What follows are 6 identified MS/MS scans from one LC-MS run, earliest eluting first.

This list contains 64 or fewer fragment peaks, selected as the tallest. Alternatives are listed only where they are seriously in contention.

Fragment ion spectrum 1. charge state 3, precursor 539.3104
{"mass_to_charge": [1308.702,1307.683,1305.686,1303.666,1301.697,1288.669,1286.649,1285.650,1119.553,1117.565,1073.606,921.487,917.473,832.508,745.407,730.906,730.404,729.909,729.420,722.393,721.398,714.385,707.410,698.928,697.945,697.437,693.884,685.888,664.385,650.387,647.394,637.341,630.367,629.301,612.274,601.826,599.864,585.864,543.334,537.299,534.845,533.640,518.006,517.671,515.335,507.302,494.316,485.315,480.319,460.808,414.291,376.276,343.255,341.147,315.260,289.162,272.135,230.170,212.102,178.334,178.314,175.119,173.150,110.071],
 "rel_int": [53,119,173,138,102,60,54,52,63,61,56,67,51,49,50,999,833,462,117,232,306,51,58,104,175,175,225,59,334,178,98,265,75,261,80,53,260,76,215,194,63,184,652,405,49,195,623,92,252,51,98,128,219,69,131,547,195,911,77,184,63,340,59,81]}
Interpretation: (+229.16)-LAESK(+229.16)PNENR, high
Labelled peaks: whole tag at 230.170; b5(2+) at 494.316; y2 at 289.162; y1 at 175.119; b8(2+) at 664.385; y9(2+) at 637.341; y5 at 629.301; b7(2+) at 599.864; b1 at 343.255; b3 at 543.334; y2-NH3 at 272.135; y7(2+) at 537.299; parent-NH3(3+) at 533.640; a1 at 315.260; b2 at 414.291; b5-H2O(2+) at 485.315; y5-NH3 at 612.274; b4 at 630.367; PNE internal at 341.147; y8(2+) at 601.826; a3 at 515.335

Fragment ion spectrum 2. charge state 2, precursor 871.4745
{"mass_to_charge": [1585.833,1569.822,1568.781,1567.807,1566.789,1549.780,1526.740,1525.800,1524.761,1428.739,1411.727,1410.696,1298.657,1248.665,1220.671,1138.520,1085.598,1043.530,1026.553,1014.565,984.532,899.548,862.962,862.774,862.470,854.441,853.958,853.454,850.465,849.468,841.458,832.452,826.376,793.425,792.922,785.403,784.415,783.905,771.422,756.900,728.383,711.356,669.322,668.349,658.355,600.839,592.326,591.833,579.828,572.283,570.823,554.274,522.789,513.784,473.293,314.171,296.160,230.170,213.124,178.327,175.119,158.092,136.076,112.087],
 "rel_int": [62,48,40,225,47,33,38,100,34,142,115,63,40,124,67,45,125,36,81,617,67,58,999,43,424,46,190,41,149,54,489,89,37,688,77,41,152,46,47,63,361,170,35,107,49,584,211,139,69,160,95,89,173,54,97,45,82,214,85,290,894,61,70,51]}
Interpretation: (+42.01)-AVTLDK(+229.16)DAYYRR, high
Labelled peaks: parent-NH3(2+) at 862.962; y1 at 175.119; b7 at 1014.565; y7(2+) at 600.839; parent-H2O(2+) at 862.470; y5 at 728.383; b11 at 1567.807; whole tag at 230.170; y7-NH3(2+) at 592.326; y5-NH3 at 711.356; b11(2+) at 784.415; y7-H2O(2+) at 591.833; b8 at 1085.598; b9 at 1248.665; b10 at 1411.727; DK(+229.16) internal at 473.293; AYYR internal at 554.274; b2 at 213.124; b3-H2O at 296.160; Y immonium at 136.076; a9 at 1220.671; y10-NH3(2+) at 756.900; y1-NH3 at 158.092; b6 at 899.548; R-NH3 immonium at 112.087; y8(2+) at 658.355; b3 at 314.171; y8-NH3 at 1298.657; y6-NH3 at 826.376

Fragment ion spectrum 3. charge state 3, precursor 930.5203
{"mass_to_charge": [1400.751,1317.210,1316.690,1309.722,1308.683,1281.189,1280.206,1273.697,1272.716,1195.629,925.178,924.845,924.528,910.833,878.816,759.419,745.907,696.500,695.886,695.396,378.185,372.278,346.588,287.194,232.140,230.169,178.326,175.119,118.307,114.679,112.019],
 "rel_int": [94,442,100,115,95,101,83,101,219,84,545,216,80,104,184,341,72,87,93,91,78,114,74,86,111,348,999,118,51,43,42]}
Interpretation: (+229.16)-GITEEC(+57.02)LK(+229.16)QPSLEQK(+229.16)EGR, fairly high
Labelled peaks: parent-NH3(3+) isotope at 925.178; whole tag at 230.169; b5 at 759.419; y9 at 1272.716; parent-NH3(3+) at 924.845; y1 at 175.119; a2 at 372.278; y2 at 232.140; y10 at 1400.751; b8(2+) at 695.396; b1 at 287.194; y16(2+) at 1195.629; parent-H2O(3+) at 924.528

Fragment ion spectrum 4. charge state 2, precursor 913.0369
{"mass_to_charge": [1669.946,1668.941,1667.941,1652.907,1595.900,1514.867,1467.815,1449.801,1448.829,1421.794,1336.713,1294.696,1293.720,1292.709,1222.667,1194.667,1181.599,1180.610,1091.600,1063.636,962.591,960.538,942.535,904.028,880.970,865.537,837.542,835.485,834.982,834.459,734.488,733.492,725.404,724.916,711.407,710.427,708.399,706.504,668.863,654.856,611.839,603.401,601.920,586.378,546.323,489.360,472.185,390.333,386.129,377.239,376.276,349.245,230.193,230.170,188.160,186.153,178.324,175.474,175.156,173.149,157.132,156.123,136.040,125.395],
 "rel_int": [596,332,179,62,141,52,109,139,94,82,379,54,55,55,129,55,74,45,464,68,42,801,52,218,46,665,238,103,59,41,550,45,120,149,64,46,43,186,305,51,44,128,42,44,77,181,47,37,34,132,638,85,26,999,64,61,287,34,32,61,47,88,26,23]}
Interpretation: (+229.16)-FK(+229.16)MPEMNIK(+229.16), high
Labelled peaks: whole tag at 230.170; y6 at 960.538; b3 at 865.537; y1 at 376.276; b2 at 734.488; b7 at 1336.713; b7(2+) at 668.863; a3 at 837.542; parent-H2O(2+) at 904.028; a2 at 706.504; y2 at 489.360; y8(2+) at 724.916; b8 at 1449.801; b1 at 377.239; b6 at 1222.667; y3 at 603.401; b8(2+) at 725.404; y8 at 1448.829; a1 at 349.245; b5(2+) at 546.323; y6-H2O at 942.535; PEMN internal at 472.185; y3-NH3 at 586.378; b6(2+) at 611.839; b4 at 962.591

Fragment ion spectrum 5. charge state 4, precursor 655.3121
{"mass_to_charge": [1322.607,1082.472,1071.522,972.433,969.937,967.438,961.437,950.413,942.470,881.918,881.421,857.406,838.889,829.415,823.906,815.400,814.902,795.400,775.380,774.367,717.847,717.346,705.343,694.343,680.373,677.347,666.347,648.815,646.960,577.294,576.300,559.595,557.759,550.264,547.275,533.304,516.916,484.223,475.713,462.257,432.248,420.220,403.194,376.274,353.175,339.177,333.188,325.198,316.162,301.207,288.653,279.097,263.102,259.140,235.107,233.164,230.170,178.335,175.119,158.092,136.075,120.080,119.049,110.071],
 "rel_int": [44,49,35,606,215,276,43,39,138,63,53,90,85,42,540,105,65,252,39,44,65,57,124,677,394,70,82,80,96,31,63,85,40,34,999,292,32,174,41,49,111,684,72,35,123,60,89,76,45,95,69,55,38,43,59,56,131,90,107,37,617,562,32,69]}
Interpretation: (+229.16)-AMDFYDPARHNEFDFISGTR, high
Labelled peaks: b3 at 547.275; y4 at 420.220; b4 at 694.343; Y immonium at 136.075; b6 at 972.433; F immonium at 120.080; y14(2+) at 823.906; y6 at 680.373; y5 at 533.304; y7 at 795.400; b14(2+) at 969.937; y8 at 942.470; whole tag at 230.170; PARHNE internal at 705.343; b2 at 432.248; y1 at 175.119; y14-NH3(2+) at 815.400; b14(3+) at 646.960; b1 at 301.207; b5 at 857.406; y3 at 333.188; b12(2+) at 838.889; b12(3+) at 559.595; a4 at 666.347; b9(2+) at 648.815; PAR internal at 325.198; y4-NH3 at 403.194; H immonium at 110.071; b10(2+) isotope at 717.847; y14-H2O(2+) at 814.902; PARHN internal at 576.300; y15(2+) isotope at 881.918; DF-CO internal at 235.107; b10(2+) at 717.346; YD internal at 279.097; y15(2+) at 881.421; PARH internal at 462.257; y3-NH3 at 316.162; b11(2+) at 774.367; y11 at 1322.607; y2-NH3 at 259.140; a5 at 829.415; y13(2+) at 775.380; DF internal at 263.102; y1-NH3 at 158.092

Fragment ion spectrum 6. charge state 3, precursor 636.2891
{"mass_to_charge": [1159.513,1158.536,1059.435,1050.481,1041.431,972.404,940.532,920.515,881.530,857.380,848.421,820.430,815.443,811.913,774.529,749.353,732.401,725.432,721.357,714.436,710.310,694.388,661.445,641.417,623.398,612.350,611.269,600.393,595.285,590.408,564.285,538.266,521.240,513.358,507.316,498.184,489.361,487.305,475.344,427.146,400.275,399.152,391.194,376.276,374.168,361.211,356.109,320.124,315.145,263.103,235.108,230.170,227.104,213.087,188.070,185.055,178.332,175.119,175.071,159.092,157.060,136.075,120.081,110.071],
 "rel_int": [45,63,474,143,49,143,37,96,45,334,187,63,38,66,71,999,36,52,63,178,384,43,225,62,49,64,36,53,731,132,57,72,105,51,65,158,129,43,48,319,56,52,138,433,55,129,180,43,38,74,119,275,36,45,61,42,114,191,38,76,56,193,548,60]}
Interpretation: (+229.16)-MC(+57.02)DLVSDFDGFSER, high
Labelled peaks: b4 at 749.353; y5 at 595.285; F immonium at 120.081; y9 at 1059.435; y6 at 710.310; y7 at 857.380; whole tag at 230.170; y1 at 175.119; b5 at 848.421; y8 at 972.404; b7 at 1050.481; y3 at 391.194; b1 at 361.211; FS internal at 235.108; b2 at 521.240; DF internal at 263.103; y4 at 538.266; a4 at 721.357; a5 at 820.430; y3-NH3 at 374.168; y9-H2O at 1041.431; FDG internal at 320.124

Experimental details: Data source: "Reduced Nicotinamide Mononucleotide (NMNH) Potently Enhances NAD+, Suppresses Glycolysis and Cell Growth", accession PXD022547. Organism: Homo sapiens. Proteins extracted in 8 M urea, reduced, alkylated, trypsin digested 14 h, TMT sixplex labelled, pooled, desalted, HPLC fractionated; nano-LC-MS/MS on Orbitrap Fusion Lumos in data-dependent acquisition. Conditions of this sample: material: cultured cells. The peptides come from proteins digested with trypsin. Spectra were acquired by HCD fragmentation; the instrument was Orbitrap Fusion Lumos.